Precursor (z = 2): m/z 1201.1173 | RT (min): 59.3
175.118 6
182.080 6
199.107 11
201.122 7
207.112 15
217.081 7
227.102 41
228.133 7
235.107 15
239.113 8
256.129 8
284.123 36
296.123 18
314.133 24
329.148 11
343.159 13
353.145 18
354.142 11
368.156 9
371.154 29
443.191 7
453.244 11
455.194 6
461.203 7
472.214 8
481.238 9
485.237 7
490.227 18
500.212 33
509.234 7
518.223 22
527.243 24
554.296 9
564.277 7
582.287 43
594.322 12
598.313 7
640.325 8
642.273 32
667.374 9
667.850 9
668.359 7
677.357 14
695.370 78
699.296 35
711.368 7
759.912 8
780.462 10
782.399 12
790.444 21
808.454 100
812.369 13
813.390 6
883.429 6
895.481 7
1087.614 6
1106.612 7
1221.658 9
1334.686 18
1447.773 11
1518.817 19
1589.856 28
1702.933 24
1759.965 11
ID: TITHELLPSINDIAAIGPESFY
Est. probability: 0.99
Modifications: none
Backbone bonds with an ion: 12 of 21
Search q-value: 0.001
Peak annotations: b7 = 808.454; b6 = 695.370; b5 = 582.287; int. PE = 227.102; int. GPE = 284.123; y6 = 699.296; y5 = 642.273; int. GPES = 371.154; b15 = 1589.856; int. PSIND = 527.243; b16 = 1702.933; int. PES = 314.133; b7-H2O = 790.444; b14 = 1518.817; b12 = 1334.686; int. PES-H2O = 296.123; int. SF = 235.107; int. SF-CO = 207.112; b6-H2O = 677.357; int. IND = 343.159; y2 = 329.148; b4 = 453.244; b17 = 1759.965; b13 = 1447.773; int. PE-CO = 199.107; a7 = 780.462; int. ITHE = 481.238; b12++ = 667.850; int. THE = 368.156; a6 = 667.374; b14++ = 759.912; int. PSINDI = 640.325; int. TH = 239.113; int. PESF = 461.203; int. ES = 217.081; b5-H2O = 564.277; int. SI = 201.122; int. IN = 228.133; b10-H2O = 1087.614; y1 = 182.080

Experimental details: Digestion: trypsin. Fragmentation used: HCD.